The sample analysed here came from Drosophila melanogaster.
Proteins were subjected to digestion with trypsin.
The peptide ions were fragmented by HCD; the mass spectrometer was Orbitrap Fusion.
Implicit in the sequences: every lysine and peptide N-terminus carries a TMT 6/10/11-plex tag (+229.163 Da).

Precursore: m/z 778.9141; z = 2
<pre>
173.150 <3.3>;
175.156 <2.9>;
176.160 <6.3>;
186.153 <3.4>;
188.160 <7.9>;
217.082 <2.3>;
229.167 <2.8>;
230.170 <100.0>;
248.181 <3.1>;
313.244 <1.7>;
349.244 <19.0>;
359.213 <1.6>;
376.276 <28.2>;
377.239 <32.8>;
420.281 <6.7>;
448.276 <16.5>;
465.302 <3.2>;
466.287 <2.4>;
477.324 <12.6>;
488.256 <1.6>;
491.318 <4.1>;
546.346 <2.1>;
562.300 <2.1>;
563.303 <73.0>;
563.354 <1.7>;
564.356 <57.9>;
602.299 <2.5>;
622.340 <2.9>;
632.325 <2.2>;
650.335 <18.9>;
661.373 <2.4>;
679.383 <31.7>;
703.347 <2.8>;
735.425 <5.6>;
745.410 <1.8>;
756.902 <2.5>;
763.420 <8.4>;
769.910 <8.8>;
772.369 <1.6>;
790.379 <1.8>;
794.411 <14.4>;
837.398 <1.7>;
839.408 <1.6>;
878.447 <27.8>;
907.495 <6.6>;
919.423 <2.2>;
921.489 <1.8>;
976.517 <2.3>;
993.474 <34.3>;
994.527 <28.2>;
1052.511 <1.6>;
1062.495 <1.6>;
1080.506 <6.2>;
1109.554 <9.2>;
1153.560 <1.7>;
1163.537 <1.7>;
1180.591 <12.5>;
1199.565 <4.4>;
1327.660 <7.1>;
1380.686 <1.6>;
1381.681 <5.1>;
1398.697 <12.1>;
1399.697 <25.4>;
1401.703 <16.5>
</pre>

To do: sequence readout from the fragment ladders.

Converting the precursor at m/z 778.9141 (2+) to neutral mass gives 1555.814 Da.

From the C-terminus, the y series, with water plus one proton (19.018) as its origin:
y1 376.276: +357.258 = K(+229.16)
y2 477.324: +101.048 = T
y3 564.356: +87.032 = S
y4 679.383: +115.027 = D
y5 794.411: +115.028 = D
y6 907.495: +113.084 = L/I
y7 994.527: +87.032 = S
y8 1109.554: +115.027 = D
y9 1180.591: +71.037 = A
Step from the last y ion to MH+: 376.23 = F with the terminal +229.16

With a proton (1.007) as the starting point, the b ladder from the N-terminus reads:
b1 377.239: +376.232 = F with the terminal +229.16
b2 448.276: +71.037 = A
b3 563.303: +115.027 = D
b4 650.335: +87.032 = S
b5 763.420: +113.085 = L/I
b6 878.447: +115.027 = D
b7 993.474: +115.027 = D
b8 1080.506: +87.032 = S
Last b ion to MH+ minus water: 458.30 = a gap that could be K(+229.16) + T

FADSLDDSTK is the matched peptide, and its calculated mass is 1555.814 Da. Caveat: nothing in these steps tells L from I.

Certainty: 99%
Annotation: 230.170 tag ion | 349.244 a(1) | 376.276 y(1) | 377.239 b(1) | 420.281 a(2) | 448.276 b(2) | 477.324 y(2) | 546.346 y(3)-H2O | 563.303 b(3) | 564.356 y(3) | 622.340 a(4) | 632.325 b(4)-H2O | 650.335 b(4) | 661.373 y(4)-H2O | 679.383 y(4) | 735.425 a(5) | 745.410 b(5)-H2O | 763.420 b(5) | 769.910 parent-H2O++ | 794.411 y(5) | 878.447 b(6) | 907.495 y(6) | 976.517 y(7)-H2O | 993.474 b(7) | 994.527 y(7) | 1052.511 a(8) | 1062.495 b(8)-H2O | 1080.506 b(8) | 1109.554 y(8) | 1163.537 b(9)-H2O | 1180.591 y(9)